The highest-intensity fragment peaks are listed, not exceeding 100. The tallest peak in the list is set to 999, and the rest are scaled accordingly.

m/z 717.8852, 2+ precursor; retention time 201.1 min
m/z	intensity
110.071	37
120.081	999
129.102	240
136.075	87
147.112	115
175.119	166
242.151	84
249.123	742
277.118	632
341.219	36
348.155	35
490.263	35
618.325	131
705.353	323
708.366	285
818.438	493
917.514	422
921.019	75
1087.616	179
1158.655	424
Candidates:
* FEAGLVLSGWEVK [0.99]
PTMs: none
Explained intensity: 88%
Protein match: SsrA-binding protein (smpB, Q88DT6)
Position in protein: 28-40
Species: Pseudomonas putida
Observed mass: 1433.756 Da
Stretches of unproven order: F1-E2, G4-L5, G9-V12
Peak annotations: 120.081: imm F; 129.102: y1-18; 147.112: y1; 242.151: AGL internal; 249.123: a2; 277.118: b2; 341.219: AGLV internal; 348.155: b3; 618.325: y5; 705.353: y6; 818.438: y7; 917.514: y8; 1087.616: y10; 1158.655: y11

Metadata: Origin (species): Pseudomonas putida KT2440. Conditions of this sample: strain: PaW85 (KT2440 isogenic); material: whole cells; genotype: truA deletion; medium: M9 glucose + casamino acids; time: mid-log phase. The proteins were cleaved with trypsin. MS/MS acquired on LTQ Orbitrap XL.